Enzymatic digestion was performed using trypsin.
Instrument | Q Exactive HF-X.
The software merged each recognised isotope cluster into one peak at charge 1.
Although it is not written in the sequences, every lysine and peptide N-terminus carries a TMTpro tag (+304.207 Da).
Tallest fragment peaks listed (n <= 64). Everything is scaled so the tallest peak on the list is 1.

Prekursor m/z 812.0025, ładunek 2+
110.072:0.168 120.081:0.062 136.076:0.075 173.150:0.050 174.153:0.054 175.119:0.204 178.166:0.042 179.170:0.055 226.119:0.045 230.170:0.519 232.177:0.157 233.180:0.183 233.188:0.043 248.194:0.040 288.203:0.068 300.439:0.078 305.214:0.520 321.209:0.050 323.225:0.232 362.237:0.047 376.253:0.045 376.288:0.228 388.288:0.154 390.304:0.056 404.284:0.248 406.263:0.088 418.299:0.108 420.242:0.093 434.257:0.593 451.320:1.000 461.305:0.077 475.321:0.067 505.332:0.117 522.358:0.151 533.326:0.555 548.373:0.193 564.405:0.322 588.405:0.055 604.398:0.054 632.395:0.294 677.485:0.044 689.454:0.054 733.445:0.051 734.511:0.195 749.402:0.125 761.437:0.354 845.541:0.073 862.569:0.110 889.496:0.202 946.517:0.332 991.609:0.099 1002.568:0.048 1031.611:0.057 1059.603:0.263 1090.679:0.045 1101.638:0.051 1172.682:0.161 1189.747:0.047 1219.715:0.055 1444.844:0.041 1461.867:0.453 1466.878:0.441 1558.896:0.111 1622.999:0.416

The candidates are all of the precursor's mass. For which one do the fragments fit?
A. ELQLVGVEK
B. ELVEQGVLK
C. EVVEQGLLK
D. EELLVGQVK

Candidate C, EVVEQGLLK. The b and y ions that match come to 4 for A, 6 for B, 16 for C and 4 for D.

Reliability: 99%
Assignments:
mz,ion
305.214,tag ion
406.263,a1
434.257,b1
451.320,y1
505.332,a2
533.326,b2
564.405,y2
604.398,a3
632.395,b3
677.485,y3
733.445,a4
734.511,y4
761.437,b4
845.541,y5-NH3
862.569,y5
889.496,b5
946.517,b6
991.609,y6
1031.611,a7
1059.603,b7
1090.679,y7
1172.682,b8
1189.747,y8
1622.999,precursor